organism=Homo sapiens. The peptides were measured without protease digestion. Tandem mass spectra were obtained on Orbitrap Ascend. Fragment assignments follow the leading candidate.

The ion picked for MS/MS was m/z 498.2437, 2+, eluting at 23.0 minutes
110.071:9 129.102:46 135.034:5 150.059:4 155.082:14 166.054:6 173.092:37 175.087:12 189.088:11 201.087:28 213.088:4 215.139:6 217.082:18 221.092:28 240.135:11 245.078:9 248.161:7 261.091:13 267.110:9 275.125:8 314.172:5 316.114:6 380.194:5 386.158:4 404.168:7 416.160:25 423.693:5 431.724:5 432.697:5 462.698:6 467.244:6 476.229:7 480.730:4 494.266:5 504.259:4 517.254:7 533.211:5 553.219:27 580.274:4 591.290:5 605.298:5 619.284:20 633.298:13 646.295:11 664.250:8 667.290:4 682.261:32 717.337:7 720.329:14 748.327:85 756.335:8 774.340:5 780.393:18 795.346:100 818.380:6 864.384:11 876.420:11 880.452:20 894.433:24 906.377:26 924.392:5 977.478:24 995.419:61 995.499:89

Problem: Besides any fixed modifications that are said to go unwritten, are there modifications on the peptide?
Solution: No, none to report.

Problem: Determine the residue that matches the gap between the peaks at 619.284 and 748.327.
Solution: The gap is 129.043, which matches glutamate (E), residue mass 129.043.

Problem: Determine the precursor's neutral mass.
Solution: Evaluating 2 × (m/z − 1.00728) gives 994.473 Da.

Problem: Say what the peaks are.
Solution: y2 248.161, y7 880.452, b2 245.078, b5 619.284, b6 748.327, b7 876.420, y7-H2O^2+ 431.724, a2 217.082, a5 591.290, a6 720.329

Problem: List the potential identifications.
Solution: DERAFEKT
Conf.: 0.95
Other possibilities: none close
Likely co-fragmented peptide: AEIEHHEM, 2+, precursor 498.22. Ions: y1 150.059, b2 201.087, b3 314.172, y3 416.160, y4 553.219, b5 580.274, y5 682.261, b6 717.337, y6 795.346, y7 924.392